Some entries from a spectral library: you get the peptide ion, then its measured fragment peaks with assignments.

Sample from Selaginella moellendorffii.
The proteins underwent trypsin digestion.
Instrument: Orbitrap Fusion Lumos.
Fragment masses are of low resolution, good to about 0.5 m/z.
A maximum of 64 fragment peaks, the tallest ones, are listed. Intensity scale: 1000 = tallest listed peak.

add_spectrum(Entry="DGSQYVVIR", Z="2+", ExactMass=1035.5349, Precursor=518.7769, ions={226.35: 50, 281.24: 89, 288.30: (77, "y2"), 299.00: 107, 301.23: 59, 357.31: 63, 370.27: (63, "b4-H2O"), 387.39: (165, "y3"), 388.37: 59, 419.36: 63, 423.93: 61, 424.94: 60, 433.02: (66, "y7++"), 451.34: 97, 452.66: 76, 461.14: 127, 462.00: 49, 470.44: 51, 486.53: (167, "y4"), 487.50: (56, "y4 isotope"), 488.38: 112, 499.17: 49, 500.12: 86, 501.16: 189, 502.14: 88, 503.24: 302, 504.10: 90, 506.16: 140, 507.20: 114, 509.73: (1000, "precursor-H2O++"), 510.48: 420, 511.77: 50, 551.37: (89, "b5"), 566.45: 76, 585.46: 83, 586.48: 48, 601.68: 48, 621.55: 49, 632.45: 63, 636.74: 54, 637.51: 50, 649.61: (232, "y5"), 650.45: 178, 659.39: 48, 660.53: 52, 676.33: 56, 679.56: 245, 680.53: 121, 685.83: 52, 693.63: 86, 702.59: 60, 714.54: 59, 728.71: 77, 731.56: (50, "b7-H2O"), 735.52: 164, 736.53: 120, 749.54: (90, "b7"), 777.66: (67, "y6"), 789.64: 57, 792.62: 182, 793.59: 139, 835.60: 126, 836.58: 97, 862.62: (96, "b8")})
Confidence: 0.99